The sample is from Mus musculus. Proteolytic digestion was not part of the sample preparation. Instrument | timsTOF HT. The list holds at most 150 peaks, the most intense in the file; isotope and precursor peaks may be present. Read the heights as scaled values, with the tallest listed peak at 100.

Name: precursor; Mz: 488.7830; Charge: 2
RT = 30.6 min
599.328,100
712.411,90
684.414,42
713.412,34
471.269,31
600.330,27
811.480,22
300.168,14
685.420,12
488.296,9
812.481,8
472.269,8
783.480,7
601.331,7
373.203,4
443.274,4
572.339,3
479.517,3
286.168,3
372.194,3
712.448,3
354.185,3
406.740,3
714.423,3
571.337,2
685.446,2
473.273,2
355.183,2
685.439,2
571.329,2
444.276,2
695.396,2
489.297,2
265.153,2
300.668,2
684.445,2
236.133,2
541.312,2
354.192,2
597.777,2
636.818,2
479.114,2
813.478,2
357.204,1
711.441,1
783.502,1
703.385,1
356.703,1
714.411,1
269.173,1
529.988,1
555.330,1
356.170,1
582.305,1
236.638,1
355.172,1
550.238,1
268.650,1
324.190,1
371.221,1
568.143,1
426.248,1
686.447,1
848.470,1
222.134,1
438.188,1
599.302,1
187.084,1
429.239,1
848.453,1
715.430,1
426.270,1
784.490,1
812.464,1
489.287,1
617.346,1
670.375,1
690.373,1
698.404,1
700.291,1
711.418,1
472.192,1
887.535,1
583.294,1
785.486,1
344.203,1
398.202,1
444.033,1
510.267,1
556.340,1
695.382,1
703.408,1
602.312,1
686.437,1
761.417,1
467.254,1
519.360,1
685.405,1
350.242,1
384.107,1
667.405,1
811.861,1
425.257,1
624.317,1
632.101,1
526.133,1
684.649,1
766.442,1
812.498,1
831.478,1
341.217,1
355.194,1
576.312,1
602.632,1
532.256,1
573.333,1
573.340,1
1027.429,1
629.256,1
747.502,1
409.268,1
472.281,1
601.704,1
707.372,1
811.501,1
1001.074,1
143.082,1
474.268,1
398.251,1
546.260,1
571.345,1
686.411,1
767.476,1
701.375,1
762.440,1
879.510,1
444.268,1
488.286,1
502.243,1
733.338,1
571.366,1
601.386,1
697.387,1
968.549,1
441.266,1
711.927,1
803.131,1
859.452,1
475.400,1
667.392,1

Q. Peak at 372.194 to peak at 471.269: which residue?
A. The distance between the peaks is 99.075, which fits the residue mass of valine (V), 99.068.

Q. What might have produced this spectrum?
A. RGASVQLVF
How sure: 95%
Other possibilities: nothing close

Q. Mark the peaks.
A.
| m/z | ion |
|---|---|
| 265.153 | y2 |
| 372.194 | b4 |
| 471.269 | b5 |
| 236.133 | b5²⁺ |
| 599.328 | b6 |
| 300.168 | b6²⁺ |
| 712.411 | b7 |
| 356.703 | b7²⁺ |
| 811.480 | b8 |
| 488.286 | y4-H2O |
| 354.192 | b4-H2O |
| 355.172 | b4-NH3 |
| 582.305 | b6-NH3 |
| 695.396 | b7-NH3 |
| 344.203 | a4 |
| 443.274 | a5 |
| 571.329 | a6 |
| 684.414 | a7 |
| 783.480 | a8 |
| 341.217 | int. VQL |
| 300.668 | b6²⁺+i |
| 355.194 | b4-H2O+i |
| 444.276 | a5+i |
| 472.269 | b5+i |
| 473.273 | b5+2i |
| 600.330 | b6+i |
| 601.331 | b6+2i |
| 713.412 | b7+i |
| 714.411 | b7+2i |
| 784.490 | a8+i |
| 785.486 | a8+2i |